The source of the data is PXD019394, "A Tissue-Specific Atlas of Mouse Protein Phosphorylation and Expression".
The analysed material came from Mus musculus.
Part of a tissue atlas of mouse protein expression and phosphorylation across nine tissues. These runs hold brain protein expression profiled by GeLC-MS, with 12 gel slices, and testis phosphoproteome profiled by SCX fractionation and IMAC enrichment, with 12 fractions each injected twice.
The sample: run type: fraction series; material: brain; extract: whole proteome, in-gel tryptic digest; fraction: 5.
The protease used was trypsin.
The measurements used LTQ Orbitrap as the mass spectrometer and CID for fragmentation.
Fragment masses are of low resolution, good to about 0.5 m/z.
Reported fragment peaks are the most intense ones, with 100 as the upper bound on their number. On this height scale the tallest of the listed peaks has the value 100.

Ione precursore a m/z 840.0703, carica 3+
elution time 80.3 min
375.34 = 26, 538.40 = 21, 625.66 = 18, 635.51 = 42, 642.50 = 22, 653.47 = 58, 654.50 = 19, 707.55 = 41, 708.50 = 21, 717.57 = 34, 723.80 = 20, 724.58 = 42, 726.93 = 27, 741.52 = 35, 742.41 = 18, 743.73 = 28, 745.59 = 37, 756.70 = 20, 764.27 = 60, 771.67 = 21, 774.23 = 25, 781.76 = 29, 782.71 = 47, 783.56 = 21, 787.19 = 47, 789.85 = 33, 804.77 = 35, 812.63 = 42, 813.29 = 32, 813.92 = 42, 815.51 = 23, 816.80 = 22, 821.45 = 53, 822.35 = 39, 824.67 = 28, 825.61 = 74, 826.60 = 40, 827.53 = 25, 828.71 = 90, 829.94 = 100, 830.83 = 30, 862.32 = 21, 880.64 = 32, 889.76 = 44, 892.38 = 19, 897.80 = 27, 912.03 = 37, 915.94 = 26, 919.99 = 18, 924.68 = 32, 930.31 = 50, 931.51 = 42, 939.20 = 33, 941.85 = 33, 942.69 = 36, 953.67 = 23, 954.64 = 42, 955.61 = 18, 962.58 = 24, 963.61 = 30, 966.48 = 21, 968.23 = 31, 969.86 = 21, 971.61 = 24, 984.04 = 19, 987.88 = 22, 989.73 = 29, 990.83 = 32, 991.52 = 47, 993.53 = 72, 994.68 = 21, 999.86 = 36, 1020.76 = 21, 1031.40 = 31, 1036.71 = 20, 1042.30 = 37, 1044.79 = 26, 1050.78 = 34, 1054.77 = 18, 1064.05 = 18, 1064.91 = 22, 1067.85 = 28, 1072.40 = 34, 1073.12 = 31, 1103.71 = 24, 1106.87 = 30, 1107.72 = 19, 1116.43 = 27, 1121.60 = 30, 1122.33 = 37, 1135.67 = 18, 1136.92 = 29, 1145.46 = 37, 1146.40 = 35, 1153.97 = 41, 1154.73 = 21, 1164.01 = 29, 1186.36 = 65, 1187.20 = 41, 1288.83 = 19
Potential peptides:
1. SNAQQIVAEM(+15.99)LSYLETADYSIR (confidence 90%)
Mods: oxidation on M10; Calculated monoisotopic mass: 2517.2057 Da; Matched intensity: 20%; Bond coverage: 13 of 21; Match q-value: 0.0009; Species: Mus musculus
Annotated peaks: 375.34 (y3), 538.40 (y4), 642.50 (b6), 653.47 (y5), 654.50 (y5 M+1), 724.58 (y6), 741.52 (b7), 742.41 (b7 M+1), 774.23 (b14-H2O^2), 789.85 (y13^2), 812.63 (b8), 825.61 (y7), 826.60 (y7 M+1), 889.76 (y15^2), 939.20 (y16^2), 954.64 (y8), 955.61 (y8 M+1), 1067.85 (y9), 1116.43 (b20^2), 1288.83 (b12)